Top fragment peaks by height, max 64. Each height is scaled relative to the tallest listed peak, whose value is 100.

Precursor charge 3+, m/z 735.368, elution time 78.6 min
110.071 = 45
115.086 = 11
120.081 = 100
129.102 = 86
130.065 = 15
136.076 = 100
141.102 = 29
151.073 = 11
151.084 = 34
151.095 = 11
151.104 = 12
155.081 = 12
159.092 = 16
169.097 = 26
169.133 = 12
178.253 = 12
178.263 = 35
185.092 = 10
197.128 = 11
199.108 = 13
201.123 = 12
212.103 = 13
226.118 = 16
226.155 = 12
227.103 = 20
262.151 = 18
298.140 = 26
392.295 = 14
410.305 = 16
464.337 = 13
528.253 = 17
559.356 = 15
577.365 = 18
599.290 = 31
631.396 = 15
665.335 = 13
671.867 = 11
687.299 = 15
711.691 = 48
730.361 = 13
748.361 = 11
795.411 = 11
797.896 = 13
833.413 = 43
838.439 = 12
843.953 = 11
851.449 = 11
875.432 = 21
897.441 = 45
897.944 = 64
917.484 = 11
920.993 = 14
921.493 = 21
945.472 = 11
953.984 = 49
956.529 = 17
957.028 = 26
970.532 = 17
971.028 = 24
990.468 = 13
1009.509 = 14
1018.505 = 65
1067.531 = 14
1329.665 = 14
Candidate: APELQAVRMFADYLAHESR (prob. 99%)
Modifications: none | Chemical formula: C97H150N28O29S | Calculated monoisotopic mass: 2203.0844 Da | From protein: Coatomer subunit epsilon (COPE, O14579) | Residues: 78-96 | Residues the ladder does not order: R8-A11, Y13-L14, H16-E17, S18-R19
Peak identities: 262.151 is y2+ | 528.253 is y4+ | 599.290 is y5+ | 875.432 is y7+ | 990.468 is y8+ | 748.361 is y12++ | 797.896 is y13++ | 833.413 is y14++ | 897.441 is y15++ | 953.984 is y16++ | 1018.505 is y17++ | 711.691 is y18+++ | 169.097 is b2+ | 298.140 is b3+ | 1329.665 is b12+ | 665.335 is b12++ | 945.472 is y16-NH3++ | 1009.509 is y17-H2O++ | 151.084 is b2-H2O+ | 141.102 is a2+ | 199.108 is int. PE-CO | 227.103 is int. PE | 110.071 is immonium H | 120.081 is immonium F | 136.076 is immonium Y | 897.944 is y15++ 13C

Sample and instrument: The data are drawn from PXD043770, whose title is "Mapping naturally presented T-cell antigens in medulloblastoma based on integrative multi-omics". Source species: Homo sapiens. Recorded for this sample: material: brain tumor tissue; clinical group: medulloblastoma; extract: HLA class II immunoprecipitation (Tü39 and L243). The samples were not digested with a protease. The spectra come from Orbitrap Fusion Lumos, and fragmentation was by HCD.